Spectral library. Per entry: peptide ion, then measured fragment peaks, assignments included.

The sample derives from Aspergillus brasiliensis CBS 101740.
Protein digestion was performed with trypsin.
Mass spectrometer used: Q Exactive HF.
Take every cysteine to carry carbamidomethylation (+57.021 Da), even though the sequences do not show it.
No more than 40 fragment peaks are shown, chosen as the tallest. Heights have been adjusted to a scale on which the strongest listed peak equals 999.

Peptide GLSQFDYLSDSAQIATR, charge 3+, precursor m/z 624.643
129.102; 363
133.086; 208
136.076; 878 = imm Y
143.118; 884 = a2
147.019; 183
147.113; 150
171.112; 405 = b2
175.071; 202 = internal SD-28
175.118; 605 = y1
201.122; 282 = internal LS
203.066; 235 = internal SD
204.134; 177
212.102; 222
216.098; 356 = internal SQ
228.132; 197
244.166; 246
272.088; 182
276.167; 355 = y2
347.203; 999 = y3
460.290; 791 = y4
571.323; 263 = y5-17
588.345; 996 = y5
659.380; 678 = y6
746.416; 810 = y7
793.353; 177 = b7-18
861.443; 366 = y8
948.470; 964 = y9
1160.185; 185
1871.140; 203
Confidence in the match: confident